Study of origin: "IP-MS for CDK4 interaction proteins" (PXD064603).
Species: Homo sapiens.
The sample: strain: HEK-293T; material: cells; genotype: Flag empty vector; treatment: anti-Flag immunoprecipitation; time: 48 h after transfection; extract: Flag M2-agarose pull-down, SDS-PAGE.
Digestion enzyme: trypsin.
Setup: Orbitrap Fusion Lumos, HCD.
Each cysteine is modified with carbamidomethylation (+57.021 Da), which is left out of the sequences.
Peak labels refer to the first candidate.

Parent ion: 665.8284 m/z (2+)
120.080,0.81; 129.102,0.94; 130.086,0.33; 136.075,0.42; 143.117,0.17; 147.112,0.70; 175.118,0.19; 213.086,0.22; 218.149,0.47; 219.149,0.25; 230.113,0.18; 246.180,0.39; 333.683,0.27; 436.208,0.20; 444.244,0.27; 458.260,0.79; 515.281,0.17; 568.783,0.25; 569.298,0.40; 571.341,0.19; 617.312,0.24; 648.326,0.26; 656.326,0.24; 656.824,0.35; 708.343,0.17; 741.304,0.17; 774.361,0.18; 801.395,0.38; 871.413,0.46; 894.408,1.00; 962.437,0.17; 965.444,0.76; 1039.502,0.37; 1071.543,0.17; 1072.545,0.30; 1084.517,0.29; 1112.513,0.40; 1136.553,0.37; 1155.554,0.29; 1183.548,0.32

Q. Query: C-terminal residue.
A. Lysine, K.

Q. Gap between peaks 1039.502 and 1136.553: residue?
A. Observed difference: 97.051. Matching residue: proline (P). Residue mass: 97.053.

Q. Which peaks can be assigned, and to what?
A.
* 147.112 = y1 +K
* 444.244 = y4 +PAE
* 515.281 = y5 +A
* 774.361 = y8 +SGD
* 871.413 = y9 +P
* 436.208 = y9++
* 1039.502 = y11 +PA
* 1136.553 = y12 +P
* 568.783 = y12++
* 617.312 = y13++ +P
* 129.102 = y1-H2O
* 130.086 = y1-NH3
* 656.824 = precursor-H2O++

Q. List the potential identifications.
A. PPPPAPSGDAPAEK
P(correct): 90%

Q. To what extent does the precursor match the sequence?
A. Calculated m/z 665.8355 implies an error of -10.7 ppm.

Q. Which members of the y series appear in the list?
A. y1, y4, y5, y8, y9, y11, y12 and y13.